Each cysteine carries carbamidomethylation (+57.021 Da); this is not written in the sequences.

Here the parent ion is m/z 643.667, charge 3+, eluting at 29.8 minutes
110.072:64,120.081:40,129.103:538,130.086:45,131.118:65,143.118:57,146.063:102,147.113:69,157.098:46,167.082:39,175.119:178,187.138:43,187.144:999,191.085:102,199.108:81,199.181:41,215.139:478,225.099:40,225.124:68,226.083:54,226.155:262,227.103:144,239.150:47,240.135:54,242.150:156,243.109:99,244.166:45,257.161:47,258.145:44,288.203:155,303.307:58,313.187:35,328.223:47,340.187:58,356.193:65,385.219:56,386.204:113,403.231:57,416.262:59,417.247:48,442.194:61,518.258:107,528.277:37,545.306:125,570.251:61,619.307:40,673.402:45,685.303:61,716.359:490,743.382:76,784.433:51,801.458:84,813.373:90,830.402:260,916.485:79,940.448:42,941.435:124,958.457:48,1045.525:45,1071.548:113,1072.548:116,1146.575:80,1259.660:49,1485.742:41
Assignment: MSPKPELTEDQKQEIR, probability 0.99
Modified residues: none | Formula: C81H137N23O29S | Backbone bonds with an ion: 11 of 15 | From protein: Centrin-2 (Cetn2, Q9R1K9) | Species: Mus musculus | Order not shown by the fragments: M1-K4, P5-E6
Peaks accounted for: {"y(1)": 175.119, "a(2)": 191.085, "y(2)": 288.203, "y(3)": 417.247, "y(4)-NH3": 528.277, "y(4)": 545.306, "y(5)": 673.402, "y(12)(2+)": 743.382, "y(6)-NH3": 784.433, "y(6)": 801.458, "y(7)": 916.485, "y(8)": 1045.525, "y(9)": 1146.575, "y(10)": 1259.660}

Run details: Source organism: Mus musculus. Proteomic comparison of isolated lung alveolar type 2 cells from postnatal day 21 mice. Mice carry the surfactant protein C I73T knock-in mutation, with or without AT2-specific Emc3 deletion, and are compared with controls. The aim is to see how Emc3 loss changes the proteome altered by the mutation. Sample conditions: strain: C57BL/6J; material: isolated lung alveolar type 2 cells; genotype: Sftpc I73T knock-in (I73T/CreERT). Enzyme used for proteolysis: trypsin. The instrument was Q Exactive HF, and the fragmentation method was HCD.